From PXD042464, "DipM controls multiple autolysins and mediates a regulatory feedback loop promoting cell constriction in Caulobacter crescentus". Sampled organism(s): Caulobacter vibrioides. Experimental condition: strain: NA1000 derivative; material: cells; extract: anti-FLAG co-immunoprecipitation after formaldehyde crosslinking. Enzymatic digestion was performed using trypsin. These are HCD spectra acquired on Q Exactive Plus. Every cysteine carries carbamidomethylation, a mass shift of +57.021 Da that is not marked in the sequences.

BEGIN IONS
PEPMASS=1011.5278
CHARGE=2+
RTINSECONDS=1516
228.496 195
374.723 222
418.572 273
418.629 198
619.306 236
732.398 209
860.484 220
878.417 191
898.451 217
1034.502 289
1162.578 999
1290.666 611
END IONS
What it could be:
1. KVFEDLKGAGVSTTEGEVR	90%
Formula: C87H144N24O31
Precursor error: -0.9 ppm
Bonds covered: 5 of 18
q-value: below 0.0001
Source protein: DUF1476 domain-containing protein (CCNA_02575, A0A0H3CAW0)
Location: 69-87
Order not shown by the fragments: K1-D5, G8-A9, G10-V11, S12-R19
Peak assignments: 619.306 [b5], 732.398 [b6], 860.484 [b7], 878.417 [y8], 1034.502 [y10], 1162.578 [y12], 1290.666 [y13]